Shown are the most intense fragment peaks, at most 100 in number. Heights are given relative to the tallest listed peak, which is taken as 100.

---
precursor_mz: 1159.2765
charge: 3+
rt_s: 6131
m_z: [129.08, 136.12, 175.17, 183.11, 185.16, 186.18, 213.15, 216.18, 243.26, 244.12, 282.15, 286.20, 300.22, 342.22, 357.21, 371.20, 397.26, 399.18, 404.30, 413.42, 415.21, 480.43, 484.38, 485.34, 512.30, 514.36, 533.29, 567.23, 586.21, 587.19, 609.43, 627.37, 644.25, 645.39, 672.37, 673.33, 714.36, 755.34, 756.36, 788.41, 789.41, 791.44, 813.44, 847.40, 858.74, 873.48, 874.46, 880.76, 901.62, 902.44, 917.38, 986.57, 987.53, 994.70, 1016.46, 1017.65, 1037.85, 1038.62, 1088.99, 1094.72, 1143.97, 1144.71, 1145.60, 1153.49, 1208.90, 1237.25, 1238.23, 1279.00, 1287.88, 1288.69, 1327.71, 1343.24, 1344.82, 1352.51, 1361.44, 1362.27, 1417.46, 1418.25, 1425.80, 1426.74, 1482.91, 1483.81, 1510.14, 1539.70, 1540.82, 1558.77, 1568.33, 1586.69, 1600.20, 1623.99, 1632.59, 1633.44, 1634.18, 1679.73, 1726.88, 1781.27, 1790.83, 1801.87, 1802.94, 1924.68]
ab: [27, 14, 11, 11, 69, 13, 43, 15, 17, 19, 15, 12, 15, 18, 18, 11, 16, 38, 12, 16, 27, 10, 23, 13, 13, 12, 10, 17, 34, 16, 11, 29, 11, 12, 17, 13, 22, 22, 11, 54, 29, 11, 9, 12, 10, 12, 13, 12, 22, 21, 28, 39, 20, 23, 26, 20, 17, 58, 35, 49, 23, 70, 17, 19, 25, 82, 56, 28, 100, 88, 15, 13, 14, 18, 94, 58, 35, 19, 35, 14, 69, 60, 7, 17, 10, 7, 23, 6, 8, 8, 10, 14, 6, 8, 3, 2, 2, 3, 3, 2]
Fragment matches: 404.30 -> y3 +KEK, 533.29 -> y4 +E, 788.41 -> y7 +PSA, 917.38 -> y8 +E, 1016.46 -> y9 +V, 1144.71 -> y10 +K, 1801.87 -> y16, 901.62 -> y16 2+, 994.70 -> y18 2+ +SV, 1094.72 -> y20 2+ +IS, 1143.97 -> y21 2+ +V, 1208.90 -> y22 2+ +E, 1237.25 -> y23 2+ +G, 1287.88 -> y24 2+ +T, 1361.44 -> y25 2+ +F, 1482.91 -> y27 2+ +DQ, 1539.70 -> y28 2+ +L, 1632.59 -> y30 2+ +EG, 1088.99 -> y30 3+, 213.15 -> b2 +LV, 342.22 -> b3 +E, 399.18 -> b4 +G, 512.30 -> b5 +L, 627.37 -> b6 +D, 755.34 -> b7 +Q, 129.08 -> y1-H2O, 1327.71 -> y12-NH3, 185.16 -> a2, 371.20 -> a4, 874.46 -> a8, 1344.82 -> y12 or b25 2+, 1153.49 -> prec-H2O 3+, 756.36 -> b7 M+1, 789.41 -> y7 M+1, 1017.65 -> y9 M+1, 1145.60 -> y10 M+1, 1802.94 -> y16 M+1
Peptide: LVEGLDQFTGEVISSVSELQSLKVEPSAEKEK, secure
Mods: none; Theoretical neutral mass: 3474.7981 Da; Share of listed intensity explained: 50%; Backbone bonds with an ion: 19 of 31; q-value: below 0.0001; Source protein: Midasin (MDN1, Q9NU22); Observed mass: 3474.808 Da; Residues the ladder does not order: L1-V2, I13-S14, S15-V16, S17-L22, P26-A28, K30-K32

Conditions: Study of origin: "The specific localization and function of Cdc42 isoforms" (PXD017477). The sample under study is from Homo sapiens. Sample details: strain: HEK; material: cell lysate; extract: GFP-Trap immunoprecipitation, on-bead trypsin/LysC digest; time: 2 days after transfection. Digested with trypsin. Spectra were recorded on Orbitrap Fusion using HCD fragmentation. Fragment tolerance: 0.5 m/z.